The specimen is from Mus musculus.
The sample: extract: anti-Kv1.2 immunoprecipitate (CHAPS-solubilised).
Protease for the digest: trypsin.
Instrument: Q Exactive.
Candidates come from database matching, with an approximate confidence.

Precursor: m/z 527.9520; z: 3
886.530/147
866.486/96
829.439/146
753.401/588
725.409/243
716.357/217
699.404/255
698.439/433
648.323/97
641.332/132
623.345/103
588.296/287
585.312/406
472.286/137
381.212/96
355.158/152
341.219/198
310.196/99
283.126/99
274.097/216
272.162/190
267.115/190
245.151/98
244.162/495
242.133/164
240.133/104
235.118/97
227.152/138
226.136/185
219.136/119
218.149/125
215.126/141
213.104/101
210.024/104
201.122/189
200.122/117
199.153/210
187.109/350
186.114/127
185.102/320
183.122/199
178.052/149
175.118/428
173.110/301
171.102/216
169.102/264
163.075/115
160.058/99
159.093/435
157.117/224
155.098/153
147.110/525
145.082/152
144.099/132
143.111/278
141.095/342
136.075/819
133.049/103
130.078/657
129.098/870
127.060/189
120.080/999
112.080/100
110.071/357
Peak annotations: 147.110 = y1 | 159.093 = immonium W | 187.109 = y3++ | 200.122 = b3++ | 242.133 = y4-H2O++ | 244.162 = y2 | 355.158 = internal QEP | 585.312 = b4 | 588.296 = y5 | 716.357 = y6 | 725.409 = a6 | 753.401 = b6 | 829.439 = y7 | 866.486 = b7
Match: ERIWPALQSQEPK
Confidence: very strong
PTMs: none
Elemental formula: C71H112N20O21
Monoisotopic mass: 1580.8311 Da
Error: +1.9 ppm
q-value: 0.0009
Residues whose order the peaks leave open: E1-I3, P5-A6, S9-Q10